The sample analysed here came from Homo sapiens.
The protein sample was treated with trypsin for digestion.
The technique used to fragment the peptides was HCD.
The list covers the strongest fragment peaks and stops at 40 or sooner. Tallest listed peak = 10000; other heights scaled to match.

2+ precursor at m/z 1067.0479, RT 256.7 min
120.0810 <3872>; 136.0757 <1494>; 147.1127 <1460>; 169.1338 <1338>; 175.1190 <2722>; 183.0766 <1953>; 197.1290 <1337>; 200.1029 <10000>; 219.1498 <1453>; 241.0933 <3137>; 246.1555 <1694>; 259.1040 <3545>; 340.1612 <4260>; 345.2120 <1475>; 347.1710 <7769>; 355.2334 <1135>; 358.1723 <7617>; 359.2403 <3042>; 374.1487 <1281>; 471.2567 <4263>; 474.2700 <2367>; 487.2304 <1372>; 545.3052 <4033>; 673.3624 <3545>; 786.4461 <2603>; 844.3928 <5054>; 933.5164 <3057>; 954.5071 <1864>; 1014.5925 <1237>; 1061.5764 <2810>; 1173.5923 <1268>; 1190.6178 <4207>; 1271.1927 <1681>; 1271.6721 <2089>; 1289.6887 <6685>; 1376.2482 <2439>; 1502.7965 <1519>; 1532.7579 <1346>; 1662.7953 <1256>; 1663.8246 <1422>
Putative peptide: (+43.01)-NTVLC(+57.02)NVVEQFLQADLAR 0.99
Chemical formula: C91H149N27O30S
Mass error: +6.0 ppm
Explained intensity: 74%
Source protein: E3 ubiquitin/ISG15 ligase TRIM25 (TRIM25, Q14258)
Species: Homo sapiens
Matched peaks:
120.0810 <3872> (imm. F); 136.0757 <1494> (none); 147.1127 <1460> (none); 169.1338 <1338> (none); 175.1190 <2722> (y1); 183.0766 <1953> (none); 197.1290 <1337> (none); 200.1029 <10000> (int QA); 219.1498 <1453> (none); 241.0933 <3137> (b2-H2O); 246.1555 <1694> (y2); 259.1040 <3545> (b2); 340.1612 <4260> (b3-H2O); 345.2120 <1475> (none); 347.1710 <7769> (none); 355.2334 <1135> (none); 358.1723 <7617> (b3); 359.2403 <3042> (y3); 374.1487 <1281> (int C(+57.02)NV); 471.2567 <4263> (b4); 474.2700 <2367> (y4); 487.2304 <1372> (int VLC(+57.02)N); 545.3052 <4033> (y5); 673.3624 <3545> (y6); 786.4461 <2603> (y7); 844.3928 <5054> (b7); 933.5164 <3057> (y8); 954.5071 <1864> (none); 1014.5925 <1237> (none); 1061.5764 <2810> (y9); 1173.5923 <1268> (y10-NH3); 1190.6178 <4207> (y10); 1271.1927 <1681> (none); 1271.6721 <2089> (y11-H2O); 1289.6887 <6685> (y11); 1376.2482 <2439> (none); 1502.7965 <1519> (y13); 1532.7579 <1346> (none); 1662.7953 <1256> (none); 1663.8246 <1422> (none)